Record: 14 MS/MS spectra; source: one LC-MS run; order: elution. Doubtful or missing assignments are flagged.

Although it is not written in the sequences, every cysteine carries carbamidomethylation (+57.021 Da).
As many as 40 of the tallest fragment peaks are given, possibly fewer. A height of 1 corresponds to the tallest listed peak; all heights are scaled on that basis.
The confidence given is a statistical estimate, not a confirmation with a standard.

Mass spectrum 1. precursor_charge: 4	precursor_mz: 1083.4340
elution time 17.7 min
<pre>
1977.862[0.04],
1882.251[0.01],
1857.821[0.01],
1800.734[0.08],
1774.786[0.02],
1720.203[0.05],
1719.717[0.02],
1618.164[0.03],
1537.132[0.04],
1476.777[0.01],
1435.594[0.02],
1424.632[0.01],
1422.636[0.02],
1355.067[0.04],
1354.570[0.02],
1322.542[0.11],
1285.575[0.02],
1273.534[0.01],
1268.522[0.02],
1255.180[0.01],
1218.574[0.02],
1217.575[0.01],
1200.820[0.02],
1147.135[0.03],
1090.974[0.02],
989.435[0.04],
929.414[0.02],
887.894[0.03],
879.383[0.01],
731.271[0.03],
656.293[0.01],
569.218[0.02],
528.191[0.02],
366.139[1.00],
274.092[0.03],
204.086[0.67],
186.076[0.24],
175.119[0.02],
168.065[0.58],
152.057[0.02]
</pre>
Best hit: NHTHGACLVECPSHR plus an N-glycan near 2556 Da; its composition is open (90%)
Assigned peaks: y1 +R (175.119); y5 (656.293); y11 (1285.575); y12 +H (1422.636); HexNAc-2H2O (168.065); HexNAc-H2O (186.076); HexNAc (204.086); HexHexNAc (366.139); Hex2HexNAc (528.191); Y0²⁺ (887.894); Y1²⁺ (989.435); Y2²⁺ (1090.974); Y0 (1774.786); Y1 (1977.862)

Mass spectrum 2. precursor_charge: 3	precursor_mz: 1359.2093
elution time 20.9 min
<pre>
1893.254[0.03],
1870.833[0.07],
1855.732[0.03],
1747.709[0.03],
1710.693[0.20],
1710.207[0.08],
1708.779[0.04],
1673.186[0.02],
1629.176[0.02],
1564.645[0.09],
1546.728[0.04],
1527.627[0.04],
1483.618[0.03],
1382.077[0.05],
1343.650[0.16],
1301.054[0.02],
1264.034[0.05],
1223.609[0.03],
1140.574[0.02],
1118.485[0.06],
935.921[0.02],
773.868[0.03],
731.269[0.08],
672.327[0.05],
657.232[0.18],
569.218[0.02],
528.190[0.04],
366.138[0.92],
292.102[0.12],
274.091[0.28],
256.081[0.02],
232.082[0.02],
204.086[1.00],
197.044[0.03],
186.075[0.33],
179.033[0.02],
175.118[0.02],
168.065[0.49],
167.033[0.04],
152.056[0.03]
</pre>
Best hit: unidentified

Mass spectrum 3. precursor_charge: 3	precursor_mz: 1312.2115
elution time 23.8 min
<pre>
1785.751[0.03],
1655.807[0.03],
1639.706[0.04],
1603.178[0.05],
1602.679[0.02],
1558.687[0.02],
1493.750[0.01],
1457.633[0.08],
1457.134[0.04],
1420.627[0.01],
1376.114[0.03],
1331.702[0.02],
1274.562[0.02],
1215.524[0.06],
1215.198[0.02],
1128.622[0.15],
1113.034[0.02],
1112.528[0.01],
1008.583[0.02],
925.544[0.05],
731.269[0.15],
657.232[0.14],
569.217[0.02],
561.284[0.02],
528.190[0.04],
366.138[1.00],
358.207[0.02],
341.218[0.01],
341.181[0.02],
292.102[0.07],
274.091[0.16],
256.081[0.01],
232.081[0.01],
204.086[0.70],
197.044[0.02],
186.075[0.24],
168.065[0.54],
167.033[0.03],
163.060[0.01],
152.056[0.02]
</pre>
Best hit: LLNINPNK with an N-glycan of about 3009 Da, composition not settled (90%)
Assigned peaks: y3 +PNK (358.207); b3 +LLN (341.218); y3-NH3 (341.181); HexNAc-2H2O (168.065); HexNAc-H2O (186.075); HexNAc (204.086); NeuAc-H2O (274.091); NeuAc (292.102); HexHexNAc (366.138); Hex2HexNAc (528.190); HexHexNAcNeuAc (657.232); Y0 (925.544); Y1 (1128.622); Y2 (1331.702); Y3 (1493.750); Y4 (1655.807)

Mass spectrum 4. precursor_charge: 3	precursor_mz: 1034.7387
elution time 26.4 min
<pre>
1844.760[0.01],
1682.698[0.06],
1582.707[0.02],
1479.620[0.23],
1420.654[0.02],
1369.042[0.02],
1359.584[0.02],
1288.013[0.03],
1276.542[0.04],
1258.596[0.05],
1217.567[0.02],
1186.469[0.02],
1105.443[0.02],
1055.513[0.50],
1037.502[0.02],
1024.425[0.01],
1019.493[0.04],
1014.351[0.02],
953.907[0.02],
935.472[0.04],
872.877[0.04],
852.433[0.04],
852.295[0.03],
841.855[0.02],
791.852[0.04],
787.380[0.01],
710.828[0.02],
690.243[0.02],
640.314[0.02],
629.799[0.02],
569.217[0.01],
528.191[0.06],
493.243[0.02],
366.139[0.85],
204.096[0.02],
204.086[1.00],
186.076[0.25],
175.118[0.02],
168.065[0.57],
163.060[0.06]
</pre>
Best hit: NNCTFFSCVK and an N-glycan of composition HexNAc5Hex5 (+1825.661 Da), position not fixed by the fragments (90%)
Assigned peaks: y4 (493.243); y5 +F (640.314); y6 +F (787.380); b8-NH3 (1014.351); HexNAc-2H2O (168.065); HexNAc-H2O (186.076); HexNAc (204.086); HexHexNAc (366.139); Hex2HexNAc (528.191); Y2²⁺ (841.855); Y0 (1276.542); Y1 (1479.620); Y2 (1682.698); Y3 (1844.760)

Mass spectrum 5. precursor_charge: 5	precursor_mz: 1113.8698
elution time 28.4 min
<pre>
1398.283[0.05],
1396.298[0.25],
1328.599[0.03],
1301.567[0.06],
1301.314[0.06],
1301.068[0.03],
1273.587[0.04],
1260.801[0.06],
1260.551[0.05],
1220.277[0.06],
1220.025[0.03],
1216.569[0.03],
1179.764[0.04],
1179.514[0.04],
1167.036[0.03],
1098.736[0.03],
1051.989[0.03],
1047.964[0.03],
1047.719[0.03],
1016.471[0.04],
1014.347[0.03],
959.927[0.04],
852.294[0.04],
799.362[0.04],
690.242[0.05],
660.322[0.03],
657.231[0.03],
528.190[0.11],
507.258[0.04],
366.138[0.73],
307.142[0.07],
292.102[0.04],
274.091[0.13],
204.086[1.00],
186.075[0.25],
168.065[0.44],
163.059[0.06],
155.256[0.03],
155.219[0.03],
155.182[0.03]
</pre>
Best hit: RCSQKPVTHCVEDGTYLATEVNPADTCCNITVCK, glycosylated (about 1582 Da of glycan, composition uncertain) (90%)
Assigned peaks: y2 +CK (307.142); y4 +TV (507.258); b5 (660.322); b13²⁺ (799.362); b16²⁺ +GTY (959.927); b17²⁺ +L (1016.471); b18²⁺ +A (1051.989); b20²⁺ +TE (1167.036); b21²⁺ +V (1216.569); b22²⁺ +N (1273.587); HexNAc-2H2O (168.065); HexNAc-H2O (186.075); HexNAc (204.086); HexHexNAc (366.138); Hex2HexNAc (528.190); Y0³⁺ (1328.599); Y1³⁺ (1396.298)

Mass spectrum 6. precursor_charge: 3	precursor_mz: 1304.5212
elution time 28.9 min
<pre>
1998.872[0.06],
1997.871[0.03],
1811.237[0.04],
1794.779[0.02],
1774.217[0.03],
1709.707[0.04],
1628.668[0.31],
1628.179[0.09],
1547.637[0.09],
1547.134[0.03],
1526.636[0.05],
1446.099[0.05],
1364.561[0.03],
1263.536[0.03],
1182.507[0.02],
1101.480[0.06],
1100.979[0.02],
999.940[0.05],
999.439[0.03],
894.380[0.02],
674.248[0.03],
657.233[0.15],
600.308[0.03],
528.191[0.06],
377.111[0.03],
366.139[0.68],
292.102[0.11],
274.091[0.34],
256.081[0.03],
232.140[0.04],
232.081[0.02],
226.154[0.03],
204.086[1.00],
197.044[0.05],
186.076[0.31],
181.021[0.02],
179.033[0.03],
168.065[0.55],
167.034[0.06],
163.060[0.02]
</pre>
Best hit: none found

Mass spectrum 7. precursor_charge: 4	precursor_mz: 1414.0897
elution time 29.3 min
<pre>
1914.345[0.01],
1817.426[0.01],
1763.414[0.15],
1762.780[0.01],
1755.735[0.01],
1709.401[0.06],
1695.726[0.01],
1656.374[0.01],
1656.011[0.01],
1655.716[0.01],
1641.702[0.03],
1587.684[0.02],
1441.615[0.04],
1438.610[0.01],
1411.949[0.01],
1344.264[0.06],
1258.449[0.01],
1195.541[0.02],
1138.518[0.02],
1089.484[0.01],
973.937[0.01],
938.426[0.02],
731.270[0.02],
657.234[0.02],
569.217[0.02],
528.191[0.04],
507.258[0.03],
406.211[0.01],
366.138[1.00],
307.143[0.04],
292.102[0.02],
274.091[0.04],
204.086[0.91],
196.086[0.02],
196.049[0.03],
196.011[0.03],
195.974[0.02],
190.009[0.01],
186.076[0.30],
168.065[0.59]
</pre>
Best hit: CSQKPVTHCVEDGTYLATEVNPADTCCNITVCK plus an N-glycan near 1826 Da; its composition is open (90%)
Assigned peaks: y2 +CK (307.143); y3 +V (406.211); y4 +T (507.258); y12 (1438.610); b12 (1441.615); b16²⁺ (938.426); b17²⁺ +A (973.937); b20²⁺ +TEV (1138.518); b21²⁺ +N (1195.541); HexNAc-2H2O (168.065); HexNAc-H2O (186.076); HexNAc (204.086); HexHexNAc (366.138); Hex2HexNAc (528.191); Y1³⁺ (1344.264); Y2³⁺ (1411.949); Y0²⁺ (1914.345)

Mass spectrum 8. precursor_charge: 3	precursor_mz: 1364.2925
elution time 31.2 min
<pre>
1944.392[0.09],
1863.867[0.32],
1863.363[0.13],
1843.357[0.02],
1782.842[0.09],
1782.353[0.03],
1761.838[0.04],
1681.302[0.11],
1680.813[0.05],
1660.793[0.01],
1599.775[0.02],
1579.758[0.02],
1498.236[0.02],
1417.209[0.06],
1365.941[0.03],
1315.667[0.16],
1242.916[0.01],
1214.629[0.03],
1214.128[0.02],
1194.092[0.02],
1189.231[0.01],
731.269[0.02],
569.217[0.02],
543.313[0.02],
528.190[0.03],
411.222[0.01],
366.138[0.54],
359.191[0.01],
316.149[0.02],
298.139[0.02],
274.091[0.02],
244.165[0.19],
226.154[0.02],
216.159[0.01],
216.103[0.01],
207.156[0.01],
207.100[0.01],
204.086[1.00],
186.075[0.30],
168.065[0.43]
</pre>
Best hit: unassigned

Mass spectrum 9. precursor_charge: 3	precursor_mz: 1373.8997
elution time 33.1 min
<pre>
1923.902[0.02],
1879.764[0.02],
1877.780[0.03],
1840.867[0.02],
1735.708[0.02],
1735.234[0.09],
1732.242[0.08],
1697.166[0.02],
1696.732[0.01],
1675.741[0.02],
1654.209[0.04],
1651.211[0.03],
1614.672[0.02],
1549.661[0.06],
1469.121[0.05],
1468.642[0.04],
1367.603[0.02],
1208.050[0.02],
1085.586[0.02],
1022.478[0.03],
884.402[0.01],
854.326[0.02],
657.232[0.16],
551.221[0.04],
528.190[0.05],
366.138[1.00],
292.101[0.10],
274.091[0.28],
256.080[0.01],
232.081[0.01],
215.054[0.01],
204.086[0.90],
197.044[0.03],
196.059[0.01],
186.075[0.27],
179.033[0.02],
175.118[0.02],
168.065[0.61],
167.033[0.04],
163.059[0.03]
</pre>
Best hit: YLPVN[+2278.8092]SSLLTSDCSER (90%)
Mods: an N-glycan of composition HexNAc5Hex6NeuAc1 on N5
Assigned peaks: y1 +R (175.118); y4 +CSE (551.221); y7 +TSD (854.326); HexNAc-2H2O (168.065); HexNAc-H2O (186.075); HexNAc (204.086); NeuAc-H2O (274.091); NeuAc (292.101); HexHexNAc (366.138); Hex2HexNAc (528.190); HexHexNAcNeuAc (657.232); Y1²⁺ (1022.478); Y0 (1840.867)

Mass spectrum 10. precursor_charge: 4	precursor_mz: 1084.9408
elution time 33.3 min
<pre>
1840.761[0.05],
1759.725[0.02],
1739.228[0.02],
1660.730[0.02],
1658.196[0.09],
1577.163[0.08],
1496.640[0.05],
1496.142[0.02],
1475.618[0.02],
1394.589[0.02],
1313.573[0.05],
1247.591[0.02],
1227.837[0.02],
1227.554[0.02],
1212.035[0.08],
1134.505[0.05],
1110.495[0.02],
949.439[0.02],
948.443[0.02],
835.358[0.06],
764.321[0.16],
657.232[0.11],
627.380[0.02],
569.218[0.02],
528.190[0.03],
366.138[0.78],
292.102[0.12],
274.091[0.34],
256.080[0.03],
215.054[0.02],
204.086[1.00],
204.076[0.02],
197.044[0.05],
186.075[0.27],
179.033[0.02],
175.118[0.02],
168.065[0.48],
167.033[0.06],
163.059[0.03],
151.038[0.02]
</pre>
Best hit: GDHN[+2116.7564]DSYALLGELAPCGSTDK (90%)
Mods: an N-glycan of composition HexNAc5Hex5NeuAc1 on N4
Assigned peaks: y7 (764.321); y8 +A (835.358); y9 +L (948.443); y11 +GE (1134.505); y12 +L (1247.591); b18-NH3 (1840.761); HexNAc-2H2O (168.065); HexNAc-H2O (186.075); HexNAc (204.086); NeuAc-H2O (274.091); NeuAc (292.102); HexHexNAc (366.138); Hex2HexNAc (528.190); HexHexNAcNeuAc (657.232); Y0²⁺ (1110.495); Y1²⁺ (1212.035); Y2²⁺ (1313.573); Y3²⁺ (1394.589); Y4²⁺ (1475.618)

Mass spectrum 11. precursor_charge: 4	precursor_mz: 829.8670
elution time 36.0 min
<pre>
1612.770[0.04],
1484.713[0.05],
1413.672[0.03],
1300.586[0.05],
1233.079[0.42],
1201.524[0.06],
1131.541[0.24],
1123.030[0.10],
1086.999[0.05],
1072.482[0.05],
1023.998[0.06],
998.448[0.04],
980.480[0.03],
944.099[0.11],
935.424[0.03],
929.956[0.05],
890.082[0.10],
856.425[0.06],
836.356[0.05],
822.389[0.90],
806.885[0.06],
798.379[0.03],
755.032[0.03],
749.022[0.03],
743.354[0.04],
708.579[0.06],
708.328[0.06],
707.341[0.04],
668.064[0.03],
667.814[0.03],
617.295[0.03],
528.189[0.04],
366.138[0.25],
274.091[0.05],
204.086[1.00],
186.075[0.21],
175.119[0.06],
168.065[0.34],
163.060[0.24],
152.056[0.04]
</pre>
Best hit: TNSTFVQALVEHVKEECDR with an N-glycan of about 1054 Da, composition not settled (90%)
Assigned peaks: y1 +R (175.119); y6 (836.356); y7 +V (935.424); y8 +H (1072.482); y9 +E (1201.524); y10 +V (1300.586); y11 +L (1413.672); y11²⁺ (707.341); y12 +A (1484.713); y13 +Q (1612.770); y13²⁺ (806.885); y14²⁺ +V (856.425); y15²⁺ +F (929.956); y16²⁺ +T (980.480); y17²⁺ +S (1023.998); y13-NH3²⁺ (798.379); HexNAc-2H2O (168.065); HexNAc-H2O (186.075); HexNAc (204.086); HexHexNAc (366.138); Hex2HexNAc (528.189); Y2⁴⁺ (667.814); Y3⁴⁺ (708.328); Y1³⁺ (822.389); Y2³⁺ (890.082); Y3³⁺ (944.099); Y0²⁺ (1131.541); Y1²⁺ (1233.079); Y2⁴⁺ isotope (668.064); Y3⁴⁺ isotope (708.579)

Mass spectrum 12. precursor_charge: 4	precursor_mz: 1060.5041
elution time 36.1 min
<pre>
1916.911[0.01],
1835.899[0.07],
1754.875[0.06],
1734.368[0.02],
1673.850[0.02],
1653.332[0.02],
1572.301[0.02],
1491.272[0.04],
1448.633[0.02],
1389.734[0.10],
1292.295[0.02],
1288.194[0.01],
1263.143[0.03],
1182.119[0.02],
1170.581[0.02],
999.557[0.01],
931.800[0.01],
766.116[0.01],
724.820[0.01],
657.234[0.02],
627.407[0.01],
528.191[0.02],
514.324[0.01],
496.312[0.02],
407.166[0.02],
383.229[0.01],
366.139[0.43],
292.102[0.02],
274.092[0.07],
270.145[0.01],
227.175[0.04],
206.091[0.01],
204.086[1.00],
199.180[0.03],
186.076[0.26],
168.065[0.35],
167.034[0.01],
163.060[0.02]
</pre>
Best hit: no reliable match

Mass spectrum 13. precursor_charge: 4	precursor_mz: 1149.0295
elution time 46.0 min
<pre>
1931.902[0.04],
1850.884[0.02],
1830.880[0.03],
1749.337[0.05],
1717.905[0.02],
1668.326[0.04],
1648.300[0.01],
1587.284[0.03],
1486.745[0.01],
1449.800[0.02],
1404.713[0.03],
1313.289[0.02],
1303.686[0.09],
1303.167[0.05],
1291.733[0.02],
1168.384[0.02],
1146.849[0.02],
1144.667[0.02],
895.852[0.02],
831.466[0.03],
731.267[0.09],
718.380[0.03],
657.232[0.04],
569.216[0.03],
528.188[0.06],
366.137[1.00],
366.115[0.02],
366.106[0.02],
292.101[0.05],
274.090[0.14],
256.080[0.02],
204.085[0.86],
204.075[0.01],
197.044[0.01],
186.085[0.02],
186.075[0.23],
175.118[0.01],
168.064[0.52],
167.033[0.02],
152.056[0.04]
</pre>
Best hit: no reliable match

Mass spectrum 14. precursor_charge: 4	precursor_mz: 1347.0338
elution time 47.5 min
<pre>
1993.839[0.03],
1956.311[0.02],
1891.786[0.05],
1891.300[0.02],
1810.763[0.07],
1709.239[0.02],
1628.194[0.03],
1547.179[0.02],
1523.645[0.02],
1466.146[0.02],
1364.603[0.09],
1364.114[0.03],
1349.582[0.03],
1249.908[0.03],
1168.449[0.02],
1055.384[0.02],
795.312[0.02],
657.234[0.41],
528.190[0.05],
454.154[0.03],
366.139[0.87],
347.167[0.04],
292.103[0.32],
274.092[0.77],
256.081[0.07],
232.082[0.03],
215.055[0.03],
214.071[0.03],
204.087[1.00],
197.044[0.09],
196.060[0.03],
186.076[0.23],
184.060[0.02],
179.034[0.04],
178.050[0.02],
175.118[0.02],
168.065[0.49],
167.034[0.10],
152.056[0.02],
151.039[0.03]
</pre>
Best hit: no confident match

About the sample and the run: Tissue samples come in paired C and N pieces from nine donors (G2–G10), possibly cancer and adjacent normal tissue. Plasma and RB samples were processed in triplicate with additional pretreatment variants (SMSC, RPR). Enzyme: trypsin. The peptide ions were fragmented by HCD.